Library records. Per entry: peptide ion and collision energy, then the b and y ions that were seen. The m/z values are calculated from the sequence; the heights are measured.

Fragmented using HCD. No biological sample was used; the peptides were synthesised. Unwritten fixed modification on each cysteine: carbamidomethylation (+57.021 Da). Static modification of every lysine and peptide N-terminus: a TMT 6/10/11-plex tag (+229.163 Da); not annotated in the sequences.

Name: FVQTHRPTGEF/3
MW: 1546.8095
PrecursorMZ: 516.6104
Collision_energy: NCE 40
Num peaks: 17
166.086 100 y1
377.239 63 b1
421.740 4 b5++
422.209 2 y7++
476.307 47 b2
499.790 15 b6++
548.317 2 b7++
550.251 3 y5
598.841 4 b8++
604.366 23 b3
627.351 15 b9++
691.873 12 b10++
705.413 10 b4
706.352 7 y6
842.472 4 b5
843.411 6 y7
944.458 4 y8

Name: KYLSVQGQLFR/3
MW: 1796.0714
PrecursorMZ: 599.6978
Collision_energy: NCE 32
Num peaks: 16
175.119 57 y1
294.218 29 b1++
375.749 43 b2++
432.291 71 b3++
475.807 57 b4++
525.342 43 b5++
589.371 57 b6++
617.882 29 b7++
620.352 43 y5
681.911 100 b8++
738.453 43 b9++
748.410 29 y6
847.478 14 y7
934.510 43 y8
1047.595 14 y9
1210.658 14 y10

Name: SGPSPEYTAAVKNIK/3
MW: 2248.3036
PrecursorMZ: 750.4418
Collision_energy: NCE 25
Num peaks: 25
317.202 54 b1
374.224 41 b2
376.276 100 y1
480.834 37 y4++
489.360 24 y2
530.368 37 y5++
558.308 45 b4
565.887 38 y6++
601.405 20 y7++
603.403 58 y3
733.461 65 y9++
784.404 46 b6
823.961 85 b12++
846.508 67 y11++
880.983 44 b13++
890.024 10 y12++
937.525 85 b14++
938.551 94 y13++
947.467 15 b7
960.661 43 y4
967.062 85 y14++
1059.729 16 y5
1119.552 15 b9
1201.803 13 y7
1289.657 11 b11

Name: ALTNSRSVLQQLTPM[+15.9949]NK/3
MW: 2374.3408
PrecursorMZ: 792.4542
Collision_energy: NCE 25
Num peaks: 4
367.707 33 y4++
734.407 67 y4
770.954 67 b12++
821.478 100 b13++

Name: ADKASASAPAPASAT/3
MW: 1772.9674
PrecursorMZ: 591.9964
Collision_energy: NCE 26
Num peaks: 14
120.066 2 y1
191.103 2 y2
278.135 2 y3
446.225 10 y5
501.803 1 b6++
545.319 3 b7++
580.837 23 b8++
614.314 1 y7
629.364 2 b9++
664.882 100 b10++
713.409 1 b11++
748.927 16 b12++
792.443 8 b13++
827.962 1 b14++

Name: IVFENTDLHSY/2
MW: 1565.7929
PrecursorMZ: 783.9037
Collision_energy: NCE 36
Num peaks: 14
182.081 1 y1
269.113 2 y2
343.254 24 b1
406.172 11 y3
442.323 24 b2
519.256 2 y4
589.391 18 b3
649.851 4 b9++
693.367 3 b10++
718.434 25 b4
832.477 13 b5
933.524 5 b6
1048.551 100 b7
1161.635 31 b8

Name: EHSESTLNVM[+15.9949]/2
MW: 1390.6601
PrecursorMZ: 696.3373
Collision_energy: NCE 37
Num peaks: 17
166.053 100 y1
265.122 58 y2
359.213 25 b1
379.165 5 y3
400.193 47 b5++
450.717 38 b6++
496.272 55 b2
507.259 11 b7++
564.280 25 b8++
583.304 33 b3
613.814 9 b9++
712.346 81 b4
799.378 55 b5
900.426 67 b6
1013.510 30 b7
1127.553 64 b8
1226.621 5 b9